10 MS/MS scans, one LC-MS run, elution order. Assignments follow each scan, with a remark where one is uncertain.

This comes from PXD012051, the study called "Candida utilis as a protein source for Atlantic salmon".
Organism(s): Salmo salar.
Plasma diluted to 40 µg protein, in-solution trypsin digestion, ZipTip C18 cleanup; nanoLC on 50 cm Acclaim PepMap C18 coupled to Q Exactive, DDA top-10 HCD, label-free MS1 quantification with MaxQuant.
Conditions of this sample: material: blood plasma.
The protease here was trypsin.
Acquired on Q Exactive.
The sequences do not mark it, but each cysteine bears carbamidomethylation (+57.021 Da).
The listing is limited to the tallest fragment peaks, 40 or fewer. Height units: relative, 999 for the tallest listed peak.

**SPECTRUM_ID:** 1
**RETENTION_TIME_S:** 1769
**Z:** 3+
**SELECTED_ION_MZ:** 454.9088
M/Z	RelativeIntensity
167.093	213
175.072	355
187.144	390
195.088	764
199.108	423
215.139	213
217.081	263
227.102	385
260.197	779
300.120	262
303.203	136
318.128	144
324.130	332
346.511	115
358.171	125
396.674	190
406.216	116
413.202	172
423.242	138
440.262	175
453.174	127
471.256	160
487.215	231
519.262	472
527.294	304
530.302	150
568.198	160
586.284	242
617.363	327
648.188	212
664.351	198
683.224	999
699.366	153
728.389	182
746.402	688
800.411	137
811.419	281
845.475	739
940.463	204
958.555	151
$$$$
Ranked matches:
  SSETLVEKNDLK, secure
Peak assignments: y2 260.197, y7 845.475, y6 746.402, b2 175.072, y5 617.363, internal SET-H2O 300.120, internal EKND 487.215, y6-H2O 728.389, y4-H2O 471.256, y8 958.555, y9++ 530.302, internal SET 318.128, y7++ 423.242, internal KND 358.171

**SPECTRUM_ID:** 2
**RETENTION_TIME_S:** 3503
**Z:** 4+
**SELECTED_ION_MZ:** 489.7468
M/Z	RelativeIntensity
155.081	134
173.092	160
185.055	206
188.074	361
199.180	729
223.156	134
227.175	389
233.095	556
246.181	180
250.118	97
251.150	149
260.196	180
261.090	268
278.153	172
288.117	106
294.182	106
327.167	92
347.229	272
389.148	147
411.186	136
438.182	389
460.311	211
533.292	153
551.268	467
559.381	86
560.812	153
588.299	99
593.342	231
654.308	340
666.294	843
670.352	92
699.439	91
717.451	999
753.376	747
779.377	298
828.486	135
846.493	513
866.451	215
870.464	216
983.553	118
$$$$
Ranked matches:
  DNSQNYIHISIHSAEVK as its M+1 isotope, probable
Peak assignments: y8 870.464, y2 246.181, y5 533.292, y10++ 560.812, y9 983.553, y6 670.352, y6-NH3++ 327.167

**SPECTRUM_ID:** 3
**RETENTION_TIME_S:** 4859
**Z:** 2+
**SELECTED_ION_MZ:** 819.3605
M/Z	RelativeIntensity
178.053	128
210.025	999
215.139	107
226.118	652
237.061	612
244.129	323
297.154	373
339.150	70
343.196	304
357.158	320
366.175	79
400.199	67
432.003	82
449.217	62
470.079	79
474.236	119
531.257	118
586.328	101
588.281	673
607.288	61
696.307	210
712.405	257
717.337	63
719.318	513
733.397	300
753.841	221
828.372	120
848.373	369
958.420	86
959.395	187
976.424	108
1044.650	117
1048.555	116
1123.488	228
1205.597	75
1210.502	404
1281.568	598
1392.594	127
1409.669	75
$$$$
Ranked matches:
  MPQASFQEMGGMVD[-18.0106]K, probable
Peak assignments: y6 588.281, y2-H2O 226.118, y12 1281.568, y7 719.318, internal PQA 297.154, y8 848.373, y2 244.129, b3 357.158, y3 343.196, y10 1123.488, y14++ 753.841, y13-H2O++ 696.307, y9-NH3 959.395, y13-NH3 1392.594, y4 474.236, y5 531.257, y9 976.424, y9-H2O 958.420, b3-H2O 339.150

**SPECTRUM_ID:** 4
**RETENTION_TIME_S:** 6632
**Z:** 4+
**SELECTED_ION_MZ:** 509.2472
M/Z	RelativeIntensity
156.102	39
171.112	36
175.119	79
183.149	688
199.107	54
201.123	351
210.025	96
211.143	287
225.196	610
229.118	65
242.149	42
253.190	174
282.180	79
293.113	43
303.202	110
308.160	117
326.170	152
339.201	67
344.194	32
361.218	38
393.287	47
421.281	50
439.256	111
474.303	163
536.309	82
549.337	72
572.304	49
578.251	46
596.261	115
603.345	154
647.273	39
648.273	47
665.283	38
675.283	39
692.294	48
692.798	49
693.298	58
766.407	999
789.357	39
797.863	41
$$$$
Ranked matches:
  EVPLPIAGIEAGMCGPDGVK with an aluminium ion in place of three protons (+23.958 Da); the site is not settled, uncertain
Peak assignments: a2 201.123, b3 326.170, b3-H2O 308.160, y6 596.261, b4 439.256, y3 303.202, b5 536.309, internal PIA 282.180, internal PLPIAG 549.337, internal PIAG 339.201, b2 229.118, y14++ 693.298, internal PLPI 421.281, y6-H2O 578.251, internal IAG 242.149, y16-H2O++ 789.357

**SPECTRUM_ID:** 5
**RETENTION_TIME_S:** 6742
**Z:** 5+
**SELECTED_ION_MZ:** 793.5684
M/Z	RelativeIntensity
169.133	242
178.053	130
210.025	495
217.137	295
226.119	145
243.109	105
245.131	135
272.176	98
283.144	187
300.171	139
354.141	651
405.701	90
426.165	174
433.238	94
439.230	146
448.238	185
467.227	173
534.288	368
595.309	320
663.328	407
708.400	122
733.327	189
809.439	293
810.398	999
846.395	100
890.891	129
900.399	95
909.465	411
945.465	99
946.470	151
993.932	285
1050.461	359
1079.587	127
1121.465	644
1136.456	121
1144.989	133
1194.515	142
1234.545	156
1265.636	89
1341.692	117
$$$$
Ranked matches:
  IWDTIEKHDTGCTAGGGADNMGVFYDAGLVFETNTAK as its M+2 isotope, probable
  IWDTIEKHDTGCTAGGGADN[+0.9840]MGVFYDAGLVFETNTAK as its M+1 isotope, outside chance
Either deamidation, or the instrument picked a heavier isotope.
Peak assignments for the first candidate: y7 810.398, internal HDT 354.141, y8 909.465, y6 663.328, y5 534.288, b20++ 1050.461, internal FYD 426.165, internal GVFY 467.227, b2 300.171, y10 1079.587, internal AGGG 243.109, a2 272.176, b17++ 900.399, y4 433.238, y7++ 405.701, y12 1265.636

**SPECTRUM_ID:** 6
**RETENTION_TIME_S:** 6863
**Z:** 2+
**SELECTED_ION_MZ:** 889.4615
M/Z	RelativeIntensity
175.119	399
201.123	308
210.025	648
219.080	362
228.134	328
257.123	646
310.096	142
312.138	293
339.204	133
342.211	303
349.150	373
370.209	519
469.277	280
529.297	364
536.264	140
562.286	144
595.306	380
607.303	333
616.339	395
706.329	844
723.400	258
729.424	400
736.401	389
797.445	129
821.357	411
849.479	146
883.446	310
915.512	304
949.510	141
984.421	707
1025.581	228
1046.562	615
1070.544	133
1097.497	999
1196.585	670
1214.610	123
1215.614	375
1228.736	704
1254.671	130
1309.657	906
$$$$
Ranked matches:
  AANLVLVLYDCSGNLR, secure
Peak assignments: y9 1097.497, y11 1309.657, y6 706.329, y8 984.421, b3 257.123, b4 370.209, y7 821.357, y1 175.119, b11-NH3 1215.614, internal NL 228.134, a4 342.211, b5 469.277

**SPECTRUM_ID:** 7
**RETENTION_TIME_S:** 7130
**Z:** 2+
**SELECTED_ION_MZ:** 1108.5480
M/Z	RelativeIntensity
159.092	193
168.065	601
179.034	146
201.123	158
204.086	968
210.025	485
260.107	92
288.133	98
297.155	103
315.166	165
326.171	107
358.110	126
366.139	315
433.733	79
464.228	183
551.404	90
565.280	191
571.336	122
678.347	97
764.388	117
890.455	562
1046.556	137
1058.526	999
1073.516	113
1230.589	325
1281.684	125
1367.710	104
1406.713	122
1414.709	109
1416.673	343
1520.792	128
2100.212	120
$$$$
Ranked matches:
  SLNLTGNVWGDPAPEVTWMK as its M+1 isotope, probable
Peak assignments: y9 1058.526, y7 890.455, y12 1416.673, y11 1230.589, imm(W) 159.092, y4 565.280, y3 464.228, b3 315.166, b2 201.123, internal PEV 326.171, b3-H2O 297.155, internal TW 288.133

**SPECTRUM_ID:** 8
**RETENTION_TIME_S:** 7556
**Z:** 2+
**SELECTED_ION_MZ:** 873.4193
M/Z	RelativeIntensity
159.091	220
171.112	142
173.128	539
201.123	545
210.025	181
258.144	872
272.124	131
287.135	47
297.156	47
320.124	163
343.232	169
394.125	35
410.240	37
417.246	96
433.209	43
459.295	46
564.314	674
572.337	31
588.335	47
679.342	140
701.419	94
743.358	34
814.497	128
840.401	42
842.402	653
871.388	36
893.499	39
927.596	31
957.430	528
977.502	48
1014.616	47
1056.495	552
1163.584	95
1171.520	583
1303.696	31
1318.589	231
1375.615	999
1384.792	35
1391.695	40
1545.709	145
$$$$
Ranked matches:
  SLGIGFDVDYDFLER, secure
Peak assignments: y11 1375.615, b3 258.144, y4 564.314, y6 842.402, y9 1171.520, y8 1056.495, b2 201.123, a2 173.128, y7 957.430, y10 1318.589, internal GFD 320.124, y13 1545.709, internal LG 171.112, y5 679.342, y3 417.246, y2-NH3 287.135, internal IGFD 433.209, b5-H2O 410.240, internal DYD 394.125

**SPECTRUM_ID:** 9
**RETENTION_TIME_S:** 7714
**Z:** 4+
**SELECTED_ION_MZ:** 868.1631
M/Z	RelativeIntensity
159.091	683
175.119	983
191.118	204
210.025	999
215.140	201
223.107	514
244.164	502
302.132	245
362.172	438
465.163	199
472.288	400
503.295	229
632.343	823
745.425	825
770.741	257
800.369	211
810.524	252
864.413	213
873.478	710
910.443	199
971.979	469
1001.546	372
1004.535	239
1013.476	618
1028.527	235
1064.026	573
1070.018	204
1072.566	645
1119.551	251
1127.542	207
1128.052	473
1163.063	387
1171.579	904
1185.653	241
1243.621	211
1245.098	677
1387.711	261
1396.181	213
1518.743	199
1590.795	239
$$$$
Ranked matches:
  LTM[+15.9949]WMSDVFSEAIS[+27.9949]THAMSDIAQQIEEAKR, uncertain
  LTMWM[+15.9949]SDVFSEAIS[+27.9949]THAMSDIAQQIEEAKR, outside chance
  LTM[+15.9949]WMSDVFSEAIST[+27.9949]HAMSDIAQQIEEAKR, outside chance
The peaks do not settle the modification site.
Peak assignments for the first candidate: y1 175.119, y6 745.425, y5 632.343, y7 873.478, imm(W) 159.091, y9 1072.566, y19++ 1064.026, y17++ 971.979, b3 362.172, y21-H2O++ 1163.063, y8 1001.546, y12 1387.711, y20-H2O++ 1119.551, internal SDV 302.132, y10 1185.653, y18++ 1028.527, y4 503.295, y25++ 1396.181, b2 215.140, internal M[+15.9949]WM 465.163, y13 1518.743

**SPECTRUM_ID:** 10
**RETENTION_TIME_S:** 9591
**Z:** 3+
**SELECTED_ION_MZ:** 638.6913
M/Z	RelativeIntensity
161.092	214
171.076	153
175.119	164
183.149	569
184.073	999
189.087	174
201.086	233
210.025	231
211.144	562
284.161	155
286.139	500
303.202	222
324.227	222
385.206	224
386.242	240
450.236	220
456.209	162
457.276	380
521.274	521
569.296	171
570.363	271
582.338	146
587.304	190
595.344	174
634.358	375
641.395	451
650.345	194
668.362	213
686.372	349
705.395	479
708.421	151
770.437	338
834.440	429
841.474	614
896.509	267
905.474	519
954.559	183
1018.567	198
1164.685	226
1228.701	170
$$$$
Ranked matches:
  STLGDLVPLIAEALAM[+15.9949]GVK, secure
Peak assignments: y9-CH4SO 841.474, internal PL-CO 183.149, internal PL 211.144, y5 521.274, y9 905.474, internal LGD 286.139, y7 705.395, y7-CH4SO 641.395, y8 834.440, y5-CH4SO 457.276, y6 634.358, b7 686.372, y8-CH4SO 770.437, y6-CH4SO 570.363, b9 896.509, y4-CH4SO 386.242, internal AE 201.086, internal GDLV 385.206, y3 303.202, internal PLI 324.227, y4 450.236, a2 161.092, b7-H2O 668.362, y10 1018.567, b6 587.304, y10-CH4SO 954.559, internal PLIAEA 595.344, b2 189.087, b6-H2O 569.296, y12 1228.701, b5-H2O 456.209, b3-H2O 284.161, b2-H2O 171.076